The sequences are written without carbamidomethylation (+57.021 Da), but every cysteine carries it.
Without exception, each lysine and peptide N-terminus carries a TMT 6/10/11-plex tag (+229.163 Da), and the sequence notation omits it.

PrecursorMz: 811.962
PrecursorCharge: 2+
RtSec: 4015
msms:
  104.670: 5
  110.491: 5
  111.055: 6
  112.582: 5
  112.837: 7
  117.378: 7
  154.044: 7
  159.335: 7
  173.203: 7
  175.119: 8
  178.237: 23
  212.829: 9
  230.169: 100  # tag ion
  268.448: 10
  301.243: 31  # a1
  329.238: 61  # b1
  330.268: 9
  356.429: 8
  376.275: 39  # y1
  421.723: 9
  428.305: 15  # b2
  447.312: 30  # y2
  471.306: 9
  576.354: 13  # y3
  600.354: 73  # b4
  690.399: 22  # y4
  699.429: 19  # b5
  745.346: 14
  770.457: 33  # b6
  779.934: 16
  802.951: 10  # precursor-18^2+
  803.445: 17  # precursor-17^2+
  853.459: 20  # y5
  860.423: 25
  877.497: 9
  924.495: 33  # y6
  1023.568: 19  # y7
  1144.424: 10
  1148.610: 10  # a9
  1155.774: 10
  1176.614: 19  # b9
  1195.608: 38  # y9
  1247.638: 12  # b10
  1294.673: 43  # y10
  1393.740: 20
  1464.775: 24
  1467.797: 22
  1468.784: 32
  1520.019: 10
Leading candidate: VVGDVAYNEAK [99%]
Modified residues: only the fixed ones; Formula: C67[13C]8H121N15[15N]2O22; Calculated mass: 1621.9081 Da; Matched intensity: 66%; Cleavages seen: 9 of 10; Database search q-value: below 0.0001; Protein: C-1-tetrahydrofolate synthase, cytoplasmic (MTHFD1, A0ABI8A560); Protein positions: 252-262; Protein's organism: Felis catus; Residues the ladder does not order: G3-D4

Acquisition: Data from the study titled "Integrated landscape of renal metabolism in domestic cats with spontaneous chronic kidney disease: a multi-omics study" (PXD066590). The sample analysed here came from Felis catus. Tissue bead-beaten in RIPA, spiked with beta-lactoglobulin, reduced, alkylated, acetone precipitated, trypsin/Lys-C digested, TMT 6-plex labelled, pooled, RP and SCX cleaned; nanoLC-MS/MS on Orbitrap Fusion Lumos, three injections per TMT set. Recorded for this sample: material: kidney cortex. The protease here was trypsin. Which instrument? Orbitrap Fusion Lumos.